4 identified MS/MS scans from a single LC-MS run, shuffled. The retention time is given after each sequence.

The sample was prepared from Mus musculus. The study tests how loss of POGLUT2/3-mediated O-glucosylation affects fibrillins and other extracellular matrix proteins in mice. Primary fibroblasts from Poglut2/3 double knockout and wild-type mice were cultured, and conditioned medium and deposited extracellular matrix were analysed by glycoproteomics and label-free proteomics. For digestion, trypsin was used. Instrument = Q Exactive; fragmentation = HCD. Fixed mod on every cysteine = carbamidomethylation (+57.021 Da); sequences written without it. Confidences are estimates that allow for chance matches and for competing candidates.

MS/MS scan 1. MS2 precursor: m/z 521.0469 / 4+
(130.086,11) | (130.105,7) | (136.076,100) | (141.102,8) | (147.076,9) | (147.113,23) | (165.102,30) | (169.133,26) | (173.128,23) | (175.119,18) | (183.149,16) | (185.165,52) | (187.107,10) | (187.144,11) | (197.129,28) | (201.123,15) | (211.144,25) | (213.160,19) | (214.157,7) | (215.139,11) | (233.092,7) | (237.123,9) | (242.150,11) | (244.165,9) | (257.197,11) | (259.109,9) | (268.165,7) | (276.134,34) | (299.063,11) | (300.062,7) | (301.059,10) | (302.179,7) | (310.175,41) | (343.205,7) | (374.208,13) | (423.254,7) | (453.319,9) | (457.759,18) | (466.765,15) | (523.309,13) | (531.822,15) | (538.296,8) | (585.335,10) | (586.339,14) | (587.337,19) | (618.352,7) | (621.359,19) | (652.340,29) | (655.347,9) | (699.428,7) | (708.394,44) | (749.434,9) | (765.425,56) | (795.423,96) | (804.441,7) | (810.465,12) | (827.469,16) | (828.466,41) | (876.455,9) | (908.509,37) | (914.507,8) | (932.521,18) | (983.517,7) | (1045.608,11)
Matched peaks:
- 147.113: y1
- 310.175: y2
- 423.254: y3
- 621.359: y5
- 708.394: y6
- 795.423: y7
- 908.509: y8
- 257.197: b2
- 453.319: b4
- 932.521: b9
- 466.765: b9^2
- 1045.608: b10
- 523.309: b10^2
- 587.337: b11^2
- 130.086: y1-17
- 147.076: y2-17^2
- 302.179: y5-18^2
- 827.469: b8-18
- 828.466: b8-17
- 914.507: b9-18
- 457.759: b9-18^2
- 169.133: PV-28 internal
- 173.128: SL-28 internal
- 183.149: PL-28 internal
- 197.129: PV internal
- 201.123: SL internal
- 211.144: PL internal
- 214.157: LQ-28 internal
- 242.150: LQ internal
- 268.165: PVA internal
- 374.208: PLY internal
- 136.076: Y immonium
Possible sequences:
  KKPVAGTYSLQISSTPLYK (99%)
RT (min): 38.2

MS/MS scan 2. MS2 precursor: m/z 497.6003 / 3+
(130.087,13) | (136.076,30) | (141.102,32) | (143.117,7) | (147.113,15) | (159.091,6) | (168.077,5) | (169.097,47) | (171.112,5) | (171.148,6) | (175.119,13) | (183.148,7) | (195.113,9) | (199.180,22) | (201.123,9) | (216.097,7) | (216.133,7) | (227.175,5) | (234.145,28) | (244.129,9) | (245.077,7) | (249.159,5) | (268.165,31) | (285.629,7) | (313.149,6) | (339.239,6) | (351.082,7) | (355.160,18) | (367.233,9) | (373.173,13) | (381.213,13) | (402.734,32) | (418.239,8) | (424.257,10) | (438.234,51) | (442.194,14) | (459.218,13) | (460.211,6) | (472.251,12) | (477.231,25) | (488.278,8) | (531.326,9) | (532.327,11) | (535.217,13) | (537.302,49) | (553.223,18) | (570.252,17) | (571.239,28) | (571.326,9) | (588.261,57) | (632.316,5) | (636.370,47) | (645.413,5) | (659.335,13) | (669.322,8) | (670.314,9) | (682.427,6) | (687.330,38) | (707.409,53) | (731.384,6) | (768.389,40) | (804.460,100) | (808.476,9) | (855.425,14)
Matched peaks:
- 147.113: y1
- 234.145: y2
- 381.213: y3
- 438.234: y4
- 537.302: y5
- 636.370: y6
- 707.409: y7
- 804.460: y8
- 402.734: y8^2
- 244.129: b2
- 373.173: b3
- 588.261: b5
- 687.330: b6
- 855.425: b8
- 130.087: y1-17
- 355.160: b3-18
- 442.194: b4-18
- 570.252: b5-18
- 571.239: b5-17
- 285.629: b5-18^2
- 669.322: b6-18
- 216.133: a2
- 659.335: a6
- 141.102: PA-28 internal
- 143.117: AV-28 internal
- 169.097: PA internal
- 171.112: AV internal
- 216.097: SQ internal
- 245.077: DE internal
- 268.165: VPA internal
- 367.233: VPAV internal
- 424.257: PAVVG internal
- 571.326: PAVVGF internal
Possible sequences:
  KDESQVPAVVGFSK (99%)
RT (min): 33.4

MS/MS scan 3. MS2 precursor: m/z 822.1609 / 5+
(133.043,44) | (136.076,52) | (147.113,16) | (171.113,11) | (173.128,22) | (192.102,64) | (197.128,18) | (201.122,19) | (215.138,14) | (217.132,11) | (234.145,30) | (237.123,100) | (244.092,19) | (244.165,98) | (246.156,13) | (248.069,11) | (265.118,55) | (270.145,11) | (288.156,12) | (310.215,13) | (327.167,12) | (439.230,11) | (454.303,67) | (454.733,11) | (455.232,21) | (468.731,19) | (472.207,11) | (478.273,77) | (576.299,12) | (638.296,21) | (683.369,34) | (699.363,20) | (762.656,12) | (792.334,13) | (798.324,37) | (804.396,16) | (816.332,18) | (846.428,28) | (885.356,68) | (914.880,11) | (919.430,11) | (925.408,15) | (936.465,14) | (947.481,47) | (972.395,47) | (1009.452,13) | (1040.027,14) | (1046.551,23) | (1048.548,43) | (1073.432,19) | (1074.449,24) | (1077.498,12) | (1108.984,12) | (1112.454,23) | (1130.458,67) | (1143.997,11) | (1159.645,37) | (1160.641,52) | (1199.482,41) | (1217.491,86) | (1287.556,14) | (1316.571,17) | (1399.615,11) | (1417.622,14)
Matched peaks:
- 147.113: y1
- 234.145: y2
- 478.273: y4
- 638.296: y5
- 798.324: y6
- 885.356: y7
- 972.395: y8
- 1073.432: y9
- 1130.458: y10
- 1217.491: y11
- 1316.571: y12
- 1417.622: y13
- 215.138: b2
- 439.230: b4
- 576.299: b5
- 804.396: b7
- 914.880: b16^2
- 1108.984: b20^2
- 1112.454: y10-18
- 1199.482: y11-18
- 1399.615: y13-18
- 197.128: b2-18
- 270.145: TVS-18 internal
- 288.156: TVS internal
- 133.043: C(cam) immonium
- 136.076: Y immonium
Possible sequences:
  ITSHHLDGSCQTHGHCPAGYSCLLTVSGTSSCCPFSK (99%)
RT (min): 39.3

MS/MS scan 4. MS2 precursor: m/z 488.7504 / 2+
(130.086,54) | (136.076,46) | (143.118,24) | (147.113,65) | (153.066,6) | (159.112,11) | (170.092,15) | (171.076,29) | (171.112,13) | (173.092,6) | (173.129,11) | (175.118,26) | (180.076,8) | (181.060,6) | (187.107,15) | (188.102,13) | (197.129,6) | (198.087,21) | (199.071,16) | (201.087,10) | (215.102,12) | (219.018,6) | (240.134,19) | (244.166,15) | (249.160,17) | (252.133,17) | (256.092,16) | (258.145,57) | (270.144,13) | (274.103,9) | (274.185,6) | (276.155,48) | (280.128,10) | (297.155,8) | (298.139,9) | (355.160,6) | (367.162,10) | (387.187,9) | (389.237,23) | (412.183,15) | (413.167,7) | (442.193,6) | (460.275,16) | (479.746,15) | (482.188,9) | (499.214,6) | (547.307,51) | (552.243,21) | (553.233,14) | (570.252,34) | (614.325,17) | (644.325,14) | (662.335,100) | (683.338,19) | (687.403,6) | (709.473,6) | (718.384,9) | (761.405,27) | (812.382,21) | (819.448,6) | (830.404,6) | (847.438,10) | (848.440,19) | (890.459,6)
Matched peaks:
- 147.113: y1
- 276.155: y2
- 389.237: y3
- 460.275: y4
- 547.307: y5
- 662.335: y6
- 761.405: y7
- 848.440: y8
- 130.086: y1-17
- 258.145: y2-18
- 644.325: y6-18
- 198.087: b2-18
- 199.071: b2-17
- 297.155: b3-18
- 298.139: b3-17
- 412.183: b4-18
- 413.167: b4-17
- 499.214: b5-18
- 570.252: b6-18
- 683.338: b7-18
- 812.382: b8-18
- 188.102: a2
- 479.746: p-18^2
- 159.112: SV-28 internal
- 187.107: SV internal
- 215.102: VD internal
- 256.092: DSA-18 internal
- 274.103: DSA internal
- 387.187: DSAI internal
Possible sequences:
  QSVDSAIEK (99%)
RT (min): 20.2